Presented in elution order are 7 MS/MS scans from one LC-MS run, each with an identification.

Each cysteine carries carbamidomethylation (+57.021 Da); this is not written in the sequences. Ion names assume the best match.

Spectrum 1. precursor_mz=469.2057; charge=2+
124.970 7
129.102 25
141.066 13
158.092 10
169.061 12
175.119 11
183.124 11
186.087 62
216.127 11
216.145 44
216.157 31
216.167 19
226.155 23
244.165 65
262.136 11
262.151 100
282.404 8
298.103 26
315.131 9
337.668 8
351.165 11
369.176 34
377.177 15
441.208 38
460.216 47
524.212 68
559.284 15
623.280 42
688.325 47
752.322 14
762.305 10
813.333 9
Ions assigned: 175.119 -> y1, 262.151 -> y2, 377.177 -> y3, 524.212 -> y4, 623.280 -> y5, 752.322 -> y6, 186.087 -> b2, 315.131 -> b3, 460.216 -> y4-CH4SO, 559.284 -> y5-CH4SO, 688.325 -> y6-CH4SO, 169.061 -> b2-NH3, 298.103 -> b3-NH3, 158.092 -> a2
Possible identities:
  ANEVM[Oxidation]DSR (confidence 99%)
Chemical formula: C35H60N12O16S
Error: -0.3 ppm
Bonds covered: 6 of 7
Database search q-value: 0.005

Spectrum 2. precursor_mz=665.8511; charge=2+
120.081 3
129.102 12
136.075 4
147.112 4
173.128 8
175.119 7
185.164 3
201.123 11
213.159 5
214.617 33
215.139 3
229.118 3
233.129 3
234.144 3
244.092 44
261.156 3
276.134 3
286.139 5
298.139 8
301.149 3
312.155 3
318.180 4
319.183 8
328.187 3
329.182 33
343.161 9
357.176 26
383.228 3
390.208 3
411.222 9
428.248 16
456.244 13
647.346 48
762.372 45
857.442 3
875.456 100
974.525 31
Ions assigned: 175.119 -> y1, 390.208 -> y3, 647.346 -> y6, 762.372 -> y7, 875.456 -> y8, 974.525 -> y9, 244.092 -> b3, 357.176 -> b4, 456.244 -> b5, 857.442 -> y8-H2O, 329.182 -> a4, 428.248 -> a5, 173.128 -> int. SI-CO, 185.164 -> int. LV-CO, 201.123 -> int. SI, 213.159 -> int. LV, 229.118 -> int. DL, 286.139 -> int. GDL, 328.187 -> int. DLV
Possible identities:
  AGDLVIDGSIQSR (confidence 99%)
Chemical formula: C55H95N17O21
Error: -0.9 ppm
Bonds covered: 7 of 12
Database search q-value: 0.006

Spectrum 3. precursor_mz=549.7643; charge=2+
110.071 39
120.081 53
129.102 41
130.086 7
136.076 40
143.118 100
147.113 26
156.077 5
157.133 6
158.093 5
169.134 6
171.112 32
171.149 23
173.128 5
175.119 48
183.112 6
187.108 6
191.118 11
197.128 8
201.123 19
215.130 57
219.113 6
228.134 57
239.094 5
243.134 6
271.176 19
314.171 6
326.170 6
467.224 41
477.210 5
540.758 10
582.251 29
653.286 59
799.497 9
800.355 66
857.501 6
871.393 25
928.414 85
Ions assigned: 175.119 -> y1, 467.224 -> y3, 582.251 -> y4, 653.286 -> y5, 800.355 -> y6, 871.393 -> y7, 928.414 -> y8, 171.112 -> b2, 228.134 -> b3, 158.093 -> y1-NH3, 143.118 -> a2, 540.758 -> prec-H2O^2+, 191.118 -> int. AF-CO, 219.113 -> int. AF, 120.081 -> imm F, 136.076 -> imm Y
Possible identities:
  GLGAFADYER (confidence 99%)
Chemical formula: C49H71N13O16
Error: -0.1 ppm
Bonds covered: 7 of 9
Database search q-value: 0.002

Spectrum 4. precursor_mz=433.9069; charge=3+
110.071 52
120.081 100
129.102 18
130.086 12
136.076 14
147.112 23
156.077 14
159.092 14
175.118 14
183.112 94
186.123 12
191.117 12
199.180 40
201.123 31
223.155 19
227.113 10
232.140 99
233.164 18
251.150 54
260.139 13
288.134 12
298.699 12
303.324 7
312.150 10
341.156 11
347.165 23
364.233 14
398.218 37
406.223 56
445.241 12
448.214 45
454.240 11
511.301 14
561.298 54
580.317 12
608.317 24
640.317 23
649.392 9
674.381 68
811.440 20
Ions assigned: 175.118 -> y1, 232.140 -> y2, 347.165 -> y3, 448.214 -> y4, 561.298 -> y5, 674.381 -> y6, 811.440 -> y7, 406.223 -> y7^2+, 608.317 -> b5-H2O, 201.123 -> a2, 223.155 -> int. LH-CO, 251.150 -> int. LH, 364.233 -> int. LHL, 398.218 -> int. FLH, 511.301 -> int. FLHL, 110.071 -> imm H, 120.081 -> imm F
Possible identities:
  EVFLHLITDGR (confidence 99%)
Chemical formula: C59H94N16O17
Error: +0.4 ppm
Bonds covered: 7 of 10
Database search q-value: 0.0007

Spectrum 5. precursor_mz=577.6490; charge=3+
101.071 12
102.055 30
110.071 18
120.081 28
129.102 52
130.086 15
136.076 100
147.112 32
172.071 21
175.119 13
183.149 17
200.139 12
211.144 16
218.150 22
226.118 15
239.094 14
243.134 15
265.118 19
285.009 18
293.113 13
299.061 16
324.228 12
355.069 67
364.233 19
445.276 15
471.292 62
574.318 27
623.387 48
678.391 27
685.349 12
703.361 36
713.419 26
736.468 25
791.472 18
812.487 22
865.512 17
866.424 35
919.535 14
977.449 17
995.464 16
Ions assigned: 147.112 -> y1, 218.150 -> y2, 445.276 -> y4, 574.318 -> y5, 703.361 -> y6, 866.424 -> y7, 995.464 -> y8, 172.071 -> b2, 623.387 -> b6, 736.468 -> b7, 865.512 -> b8, 129.102 -> y1-H2O, 130.086 -> y1-NH3, 200.139 -> y2-H2O, 685.349 -> y6-H2O, 977.449 -> y8-H2O, 183.149 -> int. PL-CO, 211.144 -> int. PL, 243.134 -> int. LE, 265.118 -> int. EY-CO, 293.113 -> int. EY, 324.228 -> int. PLL, 102.055 -> imm E, 136.076 -> imm Y
Possible identities:
  GNLKPLLEYEENLAK (confidence 99%)
Chemical formula: C78H127N19O25
Error: +0.1 ppm
Bonds covered: 9 of 14
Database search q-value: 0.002
Apparently also in the isolation window: IIHISNLQVIEPQVK, charge 3, m/z 577.68; its peaks: 364.233 -> b3, 471.292 -> y4, 678.391 -> b6, 713.419 -> y6, 791.472 -> b7, 812.487 -> y7, 919.535 -> b8

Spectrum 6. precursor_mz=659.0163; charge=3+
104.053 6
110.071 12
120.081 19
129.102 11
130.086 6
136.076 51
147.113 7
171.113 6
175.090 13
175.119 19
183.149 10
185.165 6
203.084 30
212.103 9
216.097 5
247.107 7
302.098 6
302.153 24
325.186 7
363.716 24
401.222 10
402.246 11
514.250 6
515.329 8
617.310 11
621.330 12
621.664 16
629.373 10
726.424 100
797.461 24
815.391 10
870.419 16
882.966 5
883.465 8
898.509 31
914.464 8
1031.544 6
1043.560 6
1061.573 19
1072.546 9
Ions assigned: 175.119 -> y1, 402.246 -> y3, 515.329 -> y4, 629.373 -> y5, 726.424 -> y6, 363.716 -> y6^2+, 797.461 -> y7, 898.509 -> y8, 1061.573 -> y9, 203.084 -> b2, 302.153 -> b3, 401.222 -> b4, 815.391 -> b8, 914.464 -> b9, 1043.560 -> y9-H2O, 175.090 -> a2, 171.113 -> int. AV, 212.103 -> int. PN, 302.098 -> int. DGE, 325.186 -> int. PNI, 104.053 -> imm M, 136.076 -> imm Y
Possible identities:
  MAVVLDGEVYTAPNIVQR (confidence 99%)
Chemical formula: C87H143N23O27S
Error: +1.3 ppm
Bonds covered: 12 of 17
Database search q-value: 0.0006

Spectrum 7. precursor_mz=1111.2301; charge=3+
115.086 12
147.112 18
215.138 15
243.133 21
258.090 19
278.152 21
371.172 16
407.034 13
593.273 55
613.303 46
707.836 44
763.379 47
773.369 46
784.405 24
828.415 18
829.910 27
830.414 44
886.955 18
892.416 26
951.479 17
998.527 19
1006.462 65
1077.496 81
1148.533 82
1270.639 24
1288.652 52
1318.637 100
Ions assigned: 147.112 -> y1, 278.152 -> y2, 593.273 -> y4, 763.379 -> y6, 892.416 -> y7, 1006.462 -> y8, 1077.496 -> y9, 1148.533 -> y10, 1318.637 -> y12, 243.133 -> b2, 1288.652 -> b11, 773.369 -> b13^2+, 829.910 -> b14^2+, 828.415 -> y15-H2O^2+, 1270.639 -> b11-H2O, 215.138 -> a2, 258.090 -> int. PC, 371.172 -> int. PCI, 830.414 -> b14^2+ M+1
Possible identities:
  ELGPTYIHLYTPCILEIGLAANEGLWEMK (confidence 90%)
Chemical formula: C153H235N35O44S2
Error: +0.5 ppm
Bonds covered: 13 of 28
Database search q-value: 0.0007

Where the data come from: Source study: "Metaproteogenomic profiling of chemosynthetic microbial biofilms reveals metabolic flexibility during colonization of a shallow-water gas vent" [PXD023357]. Conditions of this sample: organism: microbial mat metagenome (Epsilon- and Gammaproteobacteria); material: filamentous microbial biofilm; setting: shallow-water marine gas vent, about 3 m depth; extract: total protein, Laemmli buffer and urea, in-gel trypsin digest; method: label-free nanoLC-MS/MS, C18, Q Exactive HF, data-dependent acquisition. Digestion protease: trypsin.